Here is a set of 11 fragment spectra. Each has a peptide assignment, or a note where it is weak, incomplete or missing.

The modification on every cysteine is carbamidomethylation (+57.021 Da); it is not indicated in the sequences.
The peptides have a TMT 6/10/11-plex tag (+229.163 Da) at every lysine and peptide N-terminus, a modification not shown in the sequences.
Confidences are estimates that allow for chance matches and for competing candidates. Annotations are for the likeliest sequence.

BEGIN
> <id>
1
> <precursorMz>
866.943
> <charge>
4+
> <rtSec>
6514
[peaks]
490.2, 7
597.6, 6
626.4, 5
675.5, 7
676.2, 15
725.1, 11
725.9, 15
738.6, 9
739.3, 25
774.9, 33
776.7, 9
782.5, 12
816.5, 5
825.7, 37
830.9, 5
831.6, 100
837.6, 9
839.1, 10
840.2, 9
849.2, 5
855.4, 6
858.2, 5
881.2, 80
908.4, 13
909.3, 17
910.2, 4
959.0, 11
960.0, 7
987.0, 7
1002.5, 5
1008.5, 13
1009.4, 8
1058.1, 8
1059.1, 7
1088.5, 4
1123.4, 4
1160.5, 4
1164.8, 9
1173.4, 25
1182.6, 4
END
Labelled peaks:
490.2 y2
908.4 y14^2+
959.0 y15^2+
1008.5 y16^2+
1058.1 y17^2+
774.9 b12^2+
825.7 b13^2+
816.5 b13-H2O^2+
Interpretation: DFEQECGVGVVVTPEQIEEAVESTINK
Est. probability: 60%
Observed mass: 3463.743 Da

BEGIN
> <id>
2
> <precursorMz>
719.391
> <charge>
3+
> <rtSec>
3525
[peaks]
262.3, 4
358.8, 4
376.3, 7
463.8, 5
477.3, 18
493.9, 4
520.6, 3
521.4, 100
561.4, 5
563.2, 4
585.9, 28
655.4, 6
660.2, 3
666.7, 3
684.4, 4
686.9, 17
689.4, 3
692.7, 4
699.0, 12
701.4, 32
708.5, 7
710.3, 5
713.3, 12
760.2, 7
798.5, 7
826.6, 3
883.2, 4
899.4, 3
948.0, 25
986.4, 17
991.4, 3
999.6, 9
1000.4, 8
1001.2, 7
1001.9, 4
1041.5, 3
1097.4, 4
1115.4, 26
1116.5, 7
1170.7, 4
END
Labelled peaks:
561.4 y5
689.4 y6
760.2 y7
986.4 y9
493.9 y9^2+
1115.4 y10
899.4 y14^2+
463.8 b4^2+
1041.5 b5
521.4 b5^2+
1170.7 b6
585.9 b6^2+
699.0 b8^2+
798.5 b10^2+
948.0 b13^2+
991.4 b14^2+
1097.4 y10-H2O
713.3 prec-H2O^3+
1116.5 y10 M+1
Interpretation: EKPLDEPEAQGLESR
Est. probability: 99%
Observed mass: 2155.151 Da
Stretches of unproven order: K2-L4, P7-E8, G11-E13

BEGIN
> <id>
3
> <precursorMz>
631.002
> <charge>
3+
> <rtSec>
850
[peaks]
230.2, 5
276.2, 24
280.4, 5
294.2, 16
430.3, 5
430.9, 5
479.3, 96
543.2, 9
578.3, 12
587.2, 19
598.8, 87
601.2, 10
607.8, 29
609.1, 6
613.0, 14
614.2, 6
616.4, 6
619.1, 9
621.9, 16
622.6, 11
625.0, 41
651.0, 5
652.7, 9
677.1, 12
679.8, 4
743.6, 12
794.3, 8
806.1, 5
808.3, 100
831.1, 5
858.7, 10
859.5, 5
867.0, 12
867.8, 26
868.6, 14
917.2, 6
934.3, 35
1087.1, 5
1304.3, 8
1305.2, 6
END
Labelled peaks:
276.2 y2
677.1 y6
806.1 y7
934.3 y8
1304.3 y12
652.7 y12^2+
587.2 b1
294.2 b1^2+
479.3 b5^2+
543.2 b6^2+
607.8 b7^2+
651.0 b8^2+
679.8 b9^2+
743.6 b10^2+
808.3 b11^2+
858.7 b12^2+
917.2 y8-NH3
598.8 b7-H2O^2+
625.0 prec-H2O^3+
1305.2 y12 M+1
Interpretation: KPASDQESGQETR
Est. probability: 99%
Observed mass: 1889.984 Da
Stretches of unproven order: P2-D5

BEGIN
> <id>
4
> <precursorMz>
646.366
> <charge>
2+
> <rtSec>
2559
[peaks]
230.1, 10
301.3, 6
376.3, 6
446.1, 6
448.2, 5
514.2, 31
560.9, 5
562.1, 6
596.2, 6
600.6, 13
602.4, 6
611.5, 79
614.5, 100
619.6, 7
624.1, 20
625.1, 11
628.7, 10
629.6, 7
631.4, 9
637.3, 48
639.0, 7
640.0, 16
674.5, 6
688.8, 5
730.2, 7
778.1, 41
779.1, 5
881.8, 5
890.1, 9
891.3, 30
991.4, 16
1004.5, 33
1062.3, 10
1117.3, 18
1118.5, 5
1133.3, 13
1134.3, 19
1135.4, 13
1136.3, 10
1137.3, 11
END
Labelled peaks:
514.2 y4
730.2 y6
890.1 y7
991.4 y8
562.1 b3
778.1 b5
891.3 b6
1004.5 b7
1117.3 b8
637.3 prec-H2O^2+
779.1 b5 M+1
Interpretation: ATCSEIILR
Est. probability: 99%
Observed mass: 1290.717 Da
Stretches of unproven order: S4-E5

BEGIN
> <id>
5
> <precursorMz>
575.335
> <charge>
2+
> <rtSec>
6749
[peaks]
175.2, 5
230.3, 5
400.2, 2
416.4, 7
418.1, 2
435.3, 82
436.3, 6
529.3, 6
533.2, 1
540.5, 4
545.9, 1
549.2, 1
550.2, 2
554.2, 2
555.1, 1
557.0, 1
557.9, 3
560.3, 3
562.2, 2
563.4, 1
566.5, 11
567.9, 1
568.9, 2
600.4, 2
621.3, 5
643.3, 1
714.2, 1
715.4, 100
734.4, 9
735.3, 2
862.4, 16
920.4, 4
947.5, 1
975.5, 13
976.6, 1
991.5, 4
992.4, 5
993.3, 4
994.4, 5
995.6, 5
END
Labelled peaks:
175.2 y1
435.3 y3
621.3 y5
734.4 y6
416.4 b1
529.3 b2
600.4 b3
715.4 b4
862.4 b5
975.5 b6
566.5 prec-H2O^2+
436.3 y3 M+1
735.3 y6 M+1
976.6 b6 M+1
Interpretation: WLADFLR
Est. probability: 99%
Observed mass: 1148.655 Da
Stretches of unproven order: none

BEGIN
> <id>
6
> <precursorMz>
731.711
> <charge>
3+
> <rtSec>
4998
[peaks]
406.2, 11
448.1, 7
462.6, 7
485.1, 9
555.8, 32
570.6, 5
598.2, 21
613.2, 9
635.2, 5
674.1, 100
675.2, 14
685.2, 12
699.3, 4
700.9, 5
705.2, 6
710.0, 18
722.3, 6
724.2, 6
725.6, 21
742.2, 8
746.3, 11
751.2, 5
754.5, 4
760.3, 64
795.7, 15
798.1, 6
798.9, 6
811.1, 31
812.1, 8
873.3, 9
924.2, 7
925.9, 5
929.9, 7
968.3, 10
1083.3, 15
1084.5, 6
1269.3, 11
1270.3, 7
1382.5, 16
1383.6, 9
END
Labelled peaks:
448.1 y3
674.1 y5
811.1 y6
406.2 y6^2+
924.2 y7
462.6 y7^2+
555.8 y9^2+
613.2 y10^2+
754.5 y13^2+
798.1 y14^2+
925.9 y17^2+
485.1 b3
598.2 b4
685.2 b5
742.2 b6
968.3 b8
1083.3 b9
570.6 b10^2+
1269.3 b11
635.2 b11^2+
1382.5 b12
760.3 b13^2+
873.3 b15^2+
929.9 b16^2+
724.2 b6-H2O
751.2 b13-H2O^2+
725.6 prec-H2O^3+
675.2 y5 M+1
812.1 y6 M+1
1270.3 b11 M+1
1383.6 b12 M+1
Interpretation: LAAISGPEDGEIHPEICR
Est. probability: 99%
Observed mass: 2192.111 Da
Stretches of unproven order: P7-E8, P14-E15, C17-R18

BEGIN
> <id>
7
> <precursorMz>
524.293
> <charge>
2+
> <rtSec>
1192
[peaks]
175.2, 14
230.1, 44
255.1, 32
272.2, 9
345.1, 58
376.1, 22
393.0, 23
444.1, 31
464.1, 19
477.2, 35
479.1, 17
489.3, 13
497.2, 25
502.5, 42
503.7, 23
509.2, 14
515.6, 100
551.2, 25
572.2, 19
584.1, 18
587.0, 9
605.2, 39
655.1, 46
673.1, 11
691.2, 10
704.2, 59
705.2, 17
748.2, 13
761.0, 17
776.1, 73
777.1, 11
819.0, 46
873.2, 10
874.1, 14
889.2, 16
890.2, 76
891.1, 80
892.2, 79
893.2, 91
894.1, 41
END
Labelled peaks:
497.2 y5
584.1 y6
655.1 y7
393.0 b1
464.1 b2
551.2 b3
776.1 b6
873.2 b7
479.1 y5-H2O
748.2 a6
777.1 b6 M+1
Interpretation: YASPGAPR
Est. probability: 99%
Observed mass: 1046.571 Da
Stretches of unproven order: P4-A6

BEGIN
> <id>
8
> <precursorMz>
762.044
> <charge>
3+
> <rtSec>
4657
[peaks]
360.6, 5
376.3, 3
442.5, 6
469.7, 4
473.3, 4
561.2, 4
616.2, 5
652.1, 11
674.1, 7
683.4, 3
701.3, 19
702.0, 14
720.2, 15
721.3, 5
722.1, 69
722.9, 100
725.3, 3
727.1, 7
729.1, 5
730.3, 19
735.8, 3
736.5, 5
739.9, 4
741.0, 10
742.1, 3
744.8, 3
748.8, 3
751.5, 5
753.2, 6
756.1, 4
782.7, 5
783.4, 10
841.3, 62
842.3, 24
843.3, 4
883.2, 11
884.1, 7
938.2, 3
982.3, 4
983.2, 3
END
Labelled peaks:
720.2 y6
883.2 y7
982.3 y8
722.1 y13^2+
616.2 b6
841.3 b8
938.2 b9
652.1 b13^2+
701.3 b14^2+
721.3 y6 M+1
842.3 b8 M+1
884.1 y7 M+1
Interpretation: AGGGSGPQPPPGLVYPCGACR
Est. probability: 90%
Observed mass: 2283.110 Da
Stretches of unproven order: A1-G6, P7-Q8, P10-L13, P16-R21

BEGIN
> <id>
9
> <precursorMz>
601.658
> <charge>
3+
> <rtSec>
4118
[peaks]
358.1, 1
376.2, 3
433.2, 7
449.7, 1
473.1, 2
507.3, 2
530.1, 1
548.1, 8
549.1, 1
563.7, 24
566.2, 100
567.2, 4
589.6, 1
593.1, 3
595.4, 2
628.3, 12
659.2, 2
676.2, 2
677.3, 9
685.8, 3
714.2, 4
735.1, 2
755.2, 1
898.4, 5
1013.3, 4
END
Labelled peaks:
376.2 y1
433.2 y2
548.1 y3
677.3 y4
898.4 b6
1013.3 b7
507.3 b7^2+
563.7 b8^2+
628.3 b9^2+
685.8 b10^2+
714.2 b11^2+
659.2 y4-H2O
549.1 y3 M+1
Interpretation: LSAYAYDIEDGK
Est. probability: 99%
Observed mass: 1801.952 Da
Stretches of unproven order: L1-Y6

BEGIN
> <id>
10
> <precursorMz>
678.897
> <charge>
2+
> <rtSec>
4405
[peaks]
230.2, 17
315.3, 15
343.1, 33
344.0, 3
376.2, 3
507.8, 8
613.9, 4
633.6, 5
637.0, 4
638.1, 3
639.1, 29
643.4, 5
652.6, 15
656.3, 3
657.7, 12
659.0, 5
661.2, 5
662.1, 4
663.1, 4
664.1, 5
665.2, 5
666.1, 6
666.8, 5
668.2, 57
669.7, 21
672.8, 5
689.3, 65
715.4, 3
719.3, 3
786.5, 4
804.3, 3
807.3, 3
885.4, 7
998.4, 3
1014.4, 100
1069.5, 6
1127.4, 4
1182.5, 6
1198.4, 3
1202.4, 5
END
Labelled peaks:
689.3 y6
804.3 y7
1014.4 y9
507.8 y9^2+
343.1 b1
668.2 b4
885.4 b6
998.4 b7
1069.5 b8
1182.5 b9
315.3 a1
669.7 prec-H2O^2+
Interpretation: LPLDCGLALR
Est. probability: 99%
Observed mass: 1355.779 Da
Stretches of unproven order: P2-L3, C5-G6

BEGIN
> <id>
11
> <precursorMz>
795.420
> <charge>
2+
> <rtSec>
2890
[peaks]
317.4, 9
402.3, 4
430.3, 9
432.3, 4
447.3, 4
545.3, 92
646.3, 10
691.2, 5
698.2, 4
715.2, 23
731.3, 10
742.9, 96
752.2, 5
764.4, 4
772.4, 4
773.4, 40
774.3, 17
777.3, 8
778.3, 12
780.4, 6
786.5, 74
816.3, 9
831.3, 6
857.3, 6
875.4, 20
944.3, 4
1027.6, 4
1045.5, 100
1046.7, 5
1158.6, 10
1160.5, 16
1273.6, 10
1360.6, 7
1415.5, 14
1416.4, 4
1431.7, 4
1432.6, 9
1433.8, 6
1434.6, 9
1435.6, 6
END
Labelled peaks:
432.3 y3
715.2 y6
816.3 y7
944.3 y8
1045.5 y9
1160.5 y10
1273.6 y11
317.4 b1
430.3 b2
545.3 b3
646.3 b4
875.4 b6
1158.6 b9
1415.5 b11
698.2 y6-NH3
1027.6 y9-H2O
857.3 b6-H2O
402.3 a2
786.5 prec-H2O^2+
1416.4 b11 M+1
Interpretation: SIDTQTPSVQER
Est. probability: 99%
Observed mass: 1588.825 Da
Stretches of unproven order: P7-V9, Q10-E11

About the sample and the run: The sample originates from Mus musculus. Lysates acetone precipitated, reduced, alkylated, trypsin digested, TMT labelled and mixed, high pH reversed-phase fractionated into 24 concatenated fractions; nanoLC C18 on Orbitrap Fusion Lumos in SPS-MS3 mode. Digested with trypsin. Fragmentation was carried out by CID. Expect fragment mass errors of up to 0.5 m/z.